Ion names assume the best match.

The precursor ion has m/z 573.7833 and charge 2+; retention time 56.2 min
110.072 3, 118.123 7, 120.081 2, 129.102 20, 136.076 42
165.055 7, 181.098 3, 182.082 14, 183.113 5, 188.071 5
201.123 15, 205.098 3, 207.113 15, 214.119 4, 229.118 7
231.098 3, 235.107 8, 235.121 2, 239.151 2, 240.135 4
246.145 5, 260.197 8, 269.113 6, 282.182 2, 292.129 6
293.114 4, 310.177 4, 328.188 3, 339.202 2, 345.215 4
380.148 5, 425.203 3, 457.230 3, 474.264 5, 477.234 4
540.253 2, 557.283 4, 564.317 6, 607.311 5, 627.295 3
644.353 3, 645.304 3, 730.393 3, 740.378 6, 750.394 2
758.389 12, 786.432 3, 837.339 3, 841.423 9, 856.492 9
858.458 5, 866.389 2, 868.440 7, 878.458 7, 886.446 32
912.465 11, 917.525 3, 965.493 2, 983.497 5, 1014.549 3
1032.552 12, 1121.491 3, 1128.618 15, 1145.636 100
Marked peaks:
182.082  y1+
269.113  y2+
607.311  y5+
841.423  y7+
912.465  y8+
983.497  y9+
235.107  b2+
540.253  b5+
750.394  b7+
878.458  b8+
965.493  b9+
380.148  y3-NH3+
207.113  a2+
240.135  int. AAP
339.202  int. PLQ
110.072  H immonium
136.076  Y immonium
Candidate: YAAPHPLQSY
P(correct): 99%
Theoretical neutral mass: 1145.5506 Da
Error: +1.3 ppm
Share of listed intensity explained: 28%
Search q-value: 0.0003
From protein: Proline-rich protein 12 (PRR12, Q9ULL5)
Protein's organism: Homo sapiens
Neutral mass: 1145.552 Da
Stretches of unproven order: P4-H5, P6-L7

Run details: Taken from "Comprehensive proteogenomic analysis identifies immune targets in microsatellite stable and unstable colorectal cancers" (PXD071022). Sample organism: Homo sapiens. Sample preparation did not include digestion with a protease. The spectra were recorded on Orbitrap Ascend.